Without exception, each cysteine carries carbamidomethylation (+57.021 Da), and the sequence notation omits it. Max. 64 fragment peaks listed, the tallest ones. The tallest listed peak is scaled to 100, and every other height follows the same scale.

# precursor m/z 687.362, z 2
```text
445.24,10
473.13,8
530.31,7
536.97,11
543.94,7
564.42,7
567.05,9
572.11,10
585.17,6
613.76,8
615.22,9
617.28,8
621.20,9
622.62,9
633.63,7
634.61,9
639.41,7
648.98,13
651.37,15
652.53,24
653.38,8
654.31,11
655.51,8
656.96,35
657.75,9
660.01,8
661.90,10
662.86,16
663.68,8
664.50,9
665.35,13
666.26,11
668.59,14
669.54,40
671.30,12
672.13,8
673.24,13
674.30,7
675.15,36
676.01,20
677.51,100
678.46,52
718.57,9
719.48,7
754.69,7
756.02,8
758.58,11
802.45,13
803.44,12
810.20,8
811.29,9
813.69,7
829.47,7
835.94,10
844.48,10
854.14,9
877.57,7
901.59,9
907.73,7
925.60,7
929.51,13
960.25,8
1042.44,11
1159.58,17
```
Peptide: TLEEVEEVLANK [probable, 90%]
Modified residues: none; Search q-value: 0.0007; Protein match: nicotinate-nucleotide diphosphorylase (carboxylating) (KP509_17G004700, A0A8T2ST97); Species: Ceratopteris richardii
Explained peaks: 445.24 is y4; 673.24 is y6; 802.45 is y7; 901.59 is y8; 1159.58 is y10; 473.13 is b4; 572.11 is b5; 929.51 is b8; 1042.44 is b9; 674.30 is y6 13C

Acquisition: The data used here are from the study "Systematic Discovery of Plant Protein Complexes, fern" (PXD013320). The biological material was derived from Ceratopteris richardii. Recorded for this sample: run type: fraction series; material: frond extract; extract: native extract, size exclusion chromatography. The peptides result from digestion with trypsin. Data were collected on Orbitrap Fusion. Expect fragment mass errors of up to 0.5 m/z.